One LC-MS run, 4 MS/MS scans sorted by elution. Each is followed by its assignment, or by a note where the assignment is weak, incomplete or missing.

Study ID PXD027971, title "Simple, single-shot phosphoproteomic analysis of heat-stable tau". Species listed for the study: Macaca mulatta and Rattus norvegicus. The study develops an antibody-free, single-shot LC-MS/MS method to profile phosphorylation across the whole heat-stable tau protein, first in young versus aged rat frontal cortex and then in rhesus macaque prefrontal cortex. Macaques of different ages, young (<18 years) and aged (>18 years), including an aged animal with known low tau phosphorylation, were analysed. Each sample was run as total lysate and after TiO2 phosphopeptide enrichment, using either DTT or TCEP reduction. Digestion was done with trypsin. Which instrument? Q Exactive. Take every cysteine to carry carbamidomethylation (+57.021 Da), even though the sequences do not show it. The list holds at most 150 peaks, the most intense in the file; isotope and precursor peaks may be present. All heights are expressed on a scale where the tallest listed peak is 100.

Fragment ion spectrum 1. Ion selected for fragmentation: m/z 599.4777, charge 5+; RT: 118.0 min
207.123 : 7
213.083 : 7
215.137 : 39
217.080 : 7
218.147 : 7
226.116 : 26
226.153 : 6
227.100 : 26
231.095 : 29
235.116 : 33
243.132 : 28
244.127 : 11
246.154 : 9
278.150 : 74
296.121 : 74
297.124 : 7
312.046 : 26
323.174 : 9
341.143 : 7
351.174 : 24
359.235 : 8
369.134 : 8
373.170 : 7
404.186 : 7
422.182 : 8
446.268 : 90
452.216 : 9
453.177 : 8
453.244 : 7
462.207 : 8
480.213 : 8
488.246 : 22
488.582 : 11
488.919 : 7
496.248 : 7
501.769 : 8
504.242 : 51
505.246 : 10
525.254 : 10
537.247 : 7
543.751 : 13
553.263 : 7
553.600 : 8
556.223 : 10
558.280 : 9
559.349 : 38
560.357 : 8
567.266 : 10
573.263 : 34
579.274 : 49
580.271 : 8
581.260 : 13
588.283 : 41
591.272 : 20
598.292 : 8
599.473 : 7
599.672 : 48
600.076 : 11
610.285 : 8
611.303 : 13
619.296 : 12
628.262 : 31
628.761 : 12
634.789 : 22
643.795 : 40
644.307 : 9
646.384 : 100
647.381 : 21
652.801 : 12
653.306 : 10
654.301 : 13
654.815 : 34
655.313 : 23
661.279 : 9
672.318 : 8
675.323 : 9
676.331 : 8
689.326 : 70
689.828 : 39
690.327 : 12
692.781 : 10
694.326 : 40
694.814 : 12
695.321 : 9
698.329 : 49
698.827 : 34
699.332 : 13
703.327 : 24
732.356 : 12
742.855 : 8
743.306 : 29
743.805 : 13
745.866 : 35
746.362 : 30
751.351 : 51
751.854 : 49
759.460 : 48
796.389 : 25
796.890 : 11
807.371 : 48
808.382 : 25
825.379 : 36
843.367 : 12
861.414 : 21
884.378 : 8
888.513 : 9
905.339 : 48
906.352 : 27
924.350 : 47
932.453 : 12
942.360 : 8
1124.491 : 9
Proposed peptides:
1. KDEGKAPHWTSASLTEAAAHPHS[Phospho]PEMK, near certain, 98%
Labelled peaks: int(PH-CO) (207.123) | int(TE-H2O) (213.083) | int(LT) (215.137) | b2-H2O (226.116) | b2-NH3 (227.100) | int(TE) (231.095) | int(PH) (235.116) | b2 (244.127) | y2 (278.150) | int(AAAH) (351.174) | b3 (373.170) | y7-H3PO4^2+ (404.186) | y7^2+ (453.177) | y4 (504.242) | y4 isotope (505.246) | b9^2+ (525.254) | y10-H3PO4^2+ (543.751) | b5 (558.280) | b10-NH3^2+ (567.266) | y5-H3PO4 (573.263) | y11-H3PO4^2+ (579.274) | precursor^5+ (599.473) | b11-H2O^2+ (610.285) | b6-H2O (611.303) | b11^2+ (619.296) | y11^2+ (628.262) | y11^2+ isotope (628.761) | y12-H3PO4^2+ (643.795) | b12^2+ (654.815) | b12^2+ isotope (655.313) | b13-H2O^2+ (689.326) | b13-H2O^2+ isotope (689.828) | b13-H2O^2+ 2nd isotope (690.327) | y12^2+ (692.781) | y13-H3PO4^2+ (694.326) | b13^2+ (698.329) | b13^2+ isotope (698.827) | b13^2+ 2nd isotope (699.332) | y13^2+ (743.306) | y13^2+ isotope (743.805) | b14-H2O^2+ (745.866) | b14-H2O^2+ isotope (746.362) | b15-H2O^2+ (796.389) | b15-H2O^2+ isotope (796.890) | y7-H3PO4 (807.371) | y15^2+ (843.367)

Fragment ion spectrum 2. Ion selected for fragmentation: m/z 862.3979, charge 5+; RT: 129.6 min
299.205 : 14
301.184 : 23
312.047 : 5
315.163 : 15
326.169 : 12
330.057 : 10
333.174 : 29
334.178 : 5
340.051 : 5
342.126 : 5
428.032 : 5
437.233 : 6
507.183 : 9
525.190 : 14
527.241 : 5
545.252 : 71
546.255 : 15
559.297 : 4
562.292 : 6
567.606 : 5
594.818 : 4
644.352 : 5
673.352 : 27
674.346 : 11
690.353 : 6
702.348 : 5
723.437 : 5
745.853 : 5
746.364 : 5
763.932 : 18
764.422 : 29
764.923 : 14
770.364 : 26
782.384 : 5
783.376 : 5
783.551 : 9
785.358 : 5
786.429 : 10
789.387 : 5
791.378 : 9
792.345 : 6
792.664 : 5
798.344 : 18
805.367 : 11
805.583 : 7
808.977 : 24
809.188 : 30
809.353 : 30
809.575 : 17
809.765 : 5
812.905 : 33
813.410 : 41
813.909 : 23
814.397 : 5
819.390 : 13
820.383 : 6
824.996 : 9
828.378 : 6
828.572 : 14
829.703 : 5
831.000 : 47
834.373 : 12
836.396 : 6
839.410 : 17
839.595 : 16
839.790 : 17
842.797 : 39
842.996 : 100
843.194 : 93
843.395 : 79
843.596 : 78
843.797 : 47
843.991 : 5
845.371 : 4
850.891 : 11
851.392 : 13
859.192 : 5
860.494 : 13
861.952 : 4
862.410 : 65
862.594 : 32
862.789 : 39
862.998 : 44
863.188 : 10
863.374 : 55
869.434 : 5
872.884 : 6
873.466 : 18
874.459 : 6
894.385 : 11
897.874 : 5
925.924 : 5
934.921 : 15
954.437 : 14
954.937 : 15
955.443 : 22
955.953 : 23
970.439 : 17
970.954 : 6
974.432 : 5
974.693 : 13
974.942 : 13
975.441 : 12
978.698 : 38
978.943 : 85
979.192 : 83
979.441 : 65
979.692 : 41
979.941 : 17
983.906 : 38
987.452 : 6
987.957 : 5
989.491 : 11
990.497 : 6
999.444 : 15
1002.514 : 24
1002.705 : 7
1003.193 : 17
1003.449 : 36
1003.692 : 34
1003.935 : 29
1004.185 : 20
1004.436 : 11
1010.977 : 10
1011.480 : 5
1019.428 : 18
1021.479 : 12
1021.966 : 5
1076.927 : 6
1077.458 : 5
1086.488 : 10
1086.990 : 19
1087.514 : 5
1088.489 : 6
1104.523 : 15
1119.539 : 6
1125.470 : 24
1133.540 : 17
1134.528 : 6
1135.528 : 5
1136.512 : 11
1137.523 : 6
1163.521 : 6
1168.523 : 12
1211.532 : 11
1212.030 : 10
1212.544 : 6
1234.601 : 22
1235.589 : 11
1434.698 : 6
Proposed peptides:
1. VAKPDLVHQEAVDKEESYES[Phospho]SGEHESLTMESLKPDEGK, toss-up, 45%
2. VAKPDLVHQEAVDKEESY[Phospho]ESSGEHESLTMESLKPDEGK, long shot, 20%
3. VAKPDLVHQEAVDKEESYESSGEHES[Phospho]LTMESLKPDEGK, long shot, 10%
4. VAKPDLVHQEAVDKEES[Phospho]YESSGEHESLTMESLKPDEGK, long shot, 10%
5. none of these, long shot, 15%
Localization is not certain.
Labelled peaks (first sequence): b3 (299.205) | y3-H2O (315.163) | int(PDL) (326.169) | y3 (333.174) | y3 isotope (334.178) | int(PDE) (342.126) | y8^2+ (437.233) | y5-H2O (527.241) | y5 (545.252) | y5 isotope (546.255) | b10^2+ (559.297) | int(PDLVH) (562.292) | y15^3+ (567.606) | b11^2+ (594.818) | b12^2+ (644.352) | y6 (673.352) | y12^2+ (674.346) | int(PDLVHQ) (690.353) | b7 (723.437) | y14^2+ (782.384) | y7 (786.429) | precursor-H3PO4^5+ (842.797) | precursor-H3PO4^5+ isotope (842.996) | precursor-H3PO4^5+ 2nd isotope (843.194) | precursor-H3PO4^5+ 3rd isotope (843.395) | b8 (860.494) | y8 (873.466) | y17-H2O^2+ (934.921) | y18-NH3^2+ (978.943) | y18-NH3^2+ isotope (979.441) | y18-NH3^2+ 2nd isotope (979.941) | y18^2+ (987.452) | y18^2+ isotope (987.957) | y9 (1002.514) | y19-H3PO4^2+ (1021.966) | y20-H3PO4^2+ (1086.488) | y20-H3PO4^2+ isotope (1086.990) | y10 (1133.540) | b21^2+ (1211.532) | b21^2+ isotope (1212.030) | y11 (1234.601) | y13 (1434.698)

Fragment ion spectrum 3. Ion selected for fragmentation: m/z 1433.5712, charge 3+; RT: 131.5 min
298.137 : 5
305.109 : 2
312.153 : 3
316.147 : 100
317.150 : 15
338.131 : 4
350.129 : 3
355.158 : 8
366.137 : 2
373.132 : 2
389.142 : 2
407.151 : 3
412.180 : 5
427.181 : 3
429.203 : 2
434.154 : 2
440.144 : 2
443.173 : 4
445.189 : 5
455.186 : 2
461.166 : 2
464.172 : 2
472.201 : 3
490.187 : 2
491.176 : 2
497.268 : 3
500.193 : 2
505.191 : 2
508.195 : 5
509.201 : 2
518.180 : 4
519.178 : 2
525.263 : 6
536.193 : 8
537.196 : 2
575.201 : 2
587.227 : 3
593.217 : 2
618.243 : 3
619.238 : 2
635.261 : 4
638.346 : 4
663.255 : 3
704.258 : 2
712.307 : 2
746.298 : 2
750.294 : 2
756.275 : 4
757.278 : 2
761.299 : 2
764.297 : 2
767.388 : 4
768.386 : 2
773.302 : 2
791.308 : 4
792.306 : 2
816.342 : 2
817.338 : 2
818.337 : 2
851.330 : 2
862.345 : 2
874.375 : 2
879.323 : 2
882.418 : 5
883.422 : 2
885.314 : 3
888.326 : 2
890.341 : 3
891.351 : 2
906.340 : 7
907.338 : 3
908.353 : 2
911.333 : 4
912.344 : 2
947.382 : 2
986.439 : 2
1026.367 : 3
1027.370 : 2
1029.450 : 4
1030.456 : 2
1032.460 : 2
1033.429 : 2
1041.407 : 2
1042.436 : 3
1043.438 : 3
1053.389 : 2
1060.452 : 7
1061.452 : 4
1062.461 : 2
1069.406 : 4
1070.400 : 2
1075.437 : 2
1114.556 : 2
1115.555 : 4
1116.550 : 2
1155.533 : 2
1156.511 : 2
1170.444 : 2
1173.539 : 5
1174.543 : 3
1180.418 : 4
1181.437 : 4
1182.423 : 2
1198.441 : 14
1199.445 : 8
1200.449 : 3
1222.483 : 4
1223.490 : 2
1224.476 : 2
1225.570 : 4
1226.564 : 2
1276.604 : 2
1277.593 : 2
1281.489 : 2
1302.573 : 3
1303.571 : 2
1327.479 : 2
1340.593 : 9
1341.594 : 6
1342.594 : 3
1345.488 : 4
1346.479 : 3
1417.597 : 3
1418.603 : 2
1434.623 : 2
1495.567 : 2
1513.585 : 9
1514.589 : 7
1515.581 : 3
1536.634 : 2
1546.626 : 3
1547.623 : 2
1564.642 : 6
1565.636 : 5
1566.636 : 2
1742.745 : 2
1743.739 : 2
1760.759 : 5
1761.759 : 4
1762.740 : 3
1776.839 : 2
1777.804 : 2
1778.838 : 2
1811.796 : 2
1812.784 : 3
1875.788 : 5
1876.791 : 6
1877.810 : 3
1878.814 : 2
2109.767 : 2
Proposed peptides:
1. GEEGYPQEGILEDM[Oxidation]PVDPSSEAYEM[Oxidation]PSEEGYQDYEPEA, very likely, 90%
Labelled peaks: y3-H2O (298.137) | int(PVD) (312.153) | y3 (316.147) | y3 isotope (317.150) | int(EGY) (350.129) | int(PQE) (355.158) | b4 (373.132) | int(YQD) (407.151) | int(PQEG) (412.180) | y4-H2O (427.181) | int(YEM[Oxidation]) (440.144) | int(PSEE) (443.173) | y4 (445.189) | int(EM[Oxidation]PS) (461.166) | int(GYQD) (464.172) | int(PSSEA) (472.201) | int(PSEEG) (500.193) | int(LEDM[Oxidation]) (505.191) | a5 (508.195) | a5 isotope (509.201) | b5-H2O (518.180) | int(PQEGI) (525.263) | b5 (536.193) | int(YEM[Oxidation]P) (537.196) | int(PSSEAY) (635.261) | int(PQEGIL) (638.346) | int(PSEEGY) (663.255) | b7 (761.299) | y7 (851.330) | a8 (862.345) | b8 (890.341) | b8 isotope (891.351) | b9 (947.382) | a10 (1032.460) | b10-H2O (1042.436) | b10-H2O isotope (1043.438) | y9-H2O (1053.389) | b10 (1060.452) | b10 isotope (1061.452) | b10 2nd isotope (1062.461) | b11-H2O (1155.533) | b11-NH3 (1156.511) | b11 (1173.539) | b11 isotope (1174.543) | b12 (1302.573) | b12 isotope (1303.571) | b13 (1417.597) | b13 isotope (1418.603) | y13-H2O (1495.567) | y13 (1513.585) | y13 isotope (1514.589) | y13 2nd isotope (1515.581) | a14 (1536.634) | b14-H2O (1546.626) | b14-H2O isotope (1547.623) | b14 (1564.642) | b14 isotope (1565.636) | b14 2nd isotope (1566.636) | b16-H2O (1742.745) | b16-H2O isotope (1743.739) | b16 (1760.759) | b16 isotope (1761.759) | b17 (1875.788) | b17 isotope (1876.791)

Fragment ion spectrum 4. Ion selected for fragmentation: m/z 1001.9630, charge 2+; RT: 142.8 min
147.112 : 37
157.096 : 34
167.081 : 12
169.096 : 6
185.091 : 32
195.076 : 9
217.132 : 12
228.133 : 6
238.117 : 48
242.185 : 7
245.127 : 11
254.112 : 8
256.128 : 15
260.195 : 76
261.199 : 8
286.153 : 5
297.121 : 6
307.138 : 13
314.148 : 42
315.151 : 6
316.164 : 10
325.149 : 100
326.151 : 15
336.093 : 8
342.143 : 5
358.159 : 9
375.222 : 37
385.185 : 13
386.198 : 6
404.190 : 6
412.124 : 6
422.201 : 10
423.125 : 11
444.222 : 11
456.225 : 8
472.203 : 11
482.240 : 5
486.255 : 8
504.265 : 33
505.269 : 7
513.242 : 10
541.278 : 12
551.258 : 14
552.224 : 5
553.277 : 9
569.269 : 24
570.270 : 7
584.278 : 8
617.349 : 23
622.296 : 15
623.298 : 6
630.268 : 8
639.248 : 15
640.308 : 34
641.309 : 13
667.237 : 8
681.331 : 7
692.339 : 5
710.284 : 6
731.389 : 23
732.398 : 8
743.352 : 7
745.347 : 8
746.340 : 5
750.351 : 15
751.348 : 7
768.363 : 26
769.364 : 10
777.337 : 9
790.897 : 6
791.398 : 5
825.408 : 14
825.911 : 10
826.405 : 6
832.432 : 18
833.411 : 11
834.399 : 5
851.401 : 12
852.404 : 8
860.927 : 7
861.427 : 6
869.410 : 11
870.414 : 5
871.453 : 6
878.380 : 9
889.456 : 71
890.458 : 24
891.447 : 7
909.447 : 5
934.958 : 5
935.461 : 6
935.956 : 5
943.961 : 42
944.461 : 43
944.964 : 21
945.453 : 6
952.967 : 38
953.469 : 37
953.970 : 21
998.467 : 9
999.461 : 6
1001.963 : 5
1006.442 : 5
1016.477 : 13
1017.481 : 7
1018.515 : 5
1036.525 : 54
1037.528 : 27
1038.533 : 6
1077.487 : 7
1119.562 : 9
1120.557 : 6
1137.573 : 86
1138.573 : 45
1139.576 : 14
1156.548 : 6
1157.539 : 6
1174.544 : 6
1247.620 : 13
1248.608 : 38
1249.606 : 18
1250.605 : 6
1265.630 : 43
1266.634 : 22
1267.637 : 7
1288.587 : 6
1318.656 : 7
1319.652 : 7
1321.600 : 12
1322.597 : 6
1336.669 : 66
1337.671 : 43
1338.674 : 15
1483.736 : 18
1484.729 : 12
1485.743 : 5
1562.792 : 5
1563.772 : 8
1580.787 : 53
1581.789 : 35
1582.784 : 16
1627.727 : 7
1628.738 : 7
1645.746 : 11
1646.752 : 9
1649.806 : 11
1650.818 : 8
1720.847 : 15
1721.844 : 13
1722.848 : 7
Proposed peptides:
1. SPAS[Phospho]PFAQTFGTNLEDIK, near certain, 99%
Labelled peaks: y1 (147.112) | a2 (157.096) | b2-H2O (167.081) | int(PA) (169.096) | b2 (185.091) | int(PF-CO) (217.132) | a3 (228.133) | b3-H2O (238.117) | y2-H2O (242.185) | int(PF) (245.127) | b3 (256.128) | y2 (260.195) | y2 isotope (261.199) | int(PFA) (316.164) | b4-H3PO4 (325.149) | b4-H3PO4 isotope (326.151) | int(PAS[Phospho]) (336.093) | int(LED) (358.159) | y3 (375.222) | int(GTNL) (386.198) | int(S[Phospho]PF) (412.124) | b5-H3PO4 (422.201) | b4 (423.125) | int(PFAQ) (444.222) | int(NLED) (472.203) | y4-H2O (486.255) | y4 (504.265) | y4 isotope (505.269) | b6-H3PO4 (569.269) | b6-H3PO4 isotope (570.270) | y5 (617.349) | b7-H3PO4 (640.308) | b7-H3PO4 isotope (641.309) | int(PFAQTF) (692.339) | y6 (731.389) | y6 isotope (732.398) | b8-H3PO4 (768.363) | b8-H3PO4 isotope (769.364) | y14^2+ (790.897) | y14^2+ isotope (791.398) | y15-H3PO4^2+ (825.408) | y15-H3PO4^2+ isotope (825.911) | y7 (832.432) | y16-H3PO4^2+ (860.927) | y16-H3PO4^2+ isotope (861.427) | b9-H3PO4 (869.410) | b9-H3PO4 isotope (870.414) | y8-H2O (871.453) | y8 (889.456) | y8 isotope (890.458) | y17-H3PO4^2+ (909.447) | precursor-H3PO4^2+ (952.967) | precursor-H3PO4^2+ isotope (953.469) | precursor-H3PO4^2+ 2nd isotope (953.970) | precursor^2+ (1001.963) | b10-H3PO4 (1016.477) | b10-H3PO4 isotope (1017.481) | y9-H2O (1018.515) | y9 (1036.525) | y9 isotope (1037.528) | y9 2nd isotope (1038.533) | y10-H2O (1119.562) | y10-H2O isotope (1120.557) | y10 (1137.573) | y10 isotope (1138.573) | y10 2nd isotope (1139.576) | b12-H3PO4 (1174.544) | y11-H2O (1247.620) | y11-NH3 (1248.608) | y11-NH3 isotope (1249.606) | y11-NH3 2nd isotope (1250.605) | y11 (1265.630) | y11 isotope (1266.634) | y11 2nd isotope (1267.637) | b13-H3PO4 (1288.587) | y12-H2O (1318.656) | y12-NH3 (1319.652) | y12 (1336.669) | y12 isotope (1337.671) | y12 2nd isotope (1338.674) | y13 (1483.736) | y13 isotope (1484.729) | y13 2nd isotope (1485.743) | y14-NH3 (1563.772) | y14 (1580.787) | y14 isotope (1581.789) | y14 2nd isotope (1582.784) | b16-H3PO4 (1645.746) | b16-H3PO4 isotope (1646.752) | y15-H3PO4 (1649.806) | y15-H3PO4 isotope (1650.818) | y16-H3PO4 (1720.847) | y16-H3PO4 isotope (1721.844) | y16-H3PO4 2nd isotope (1722.848)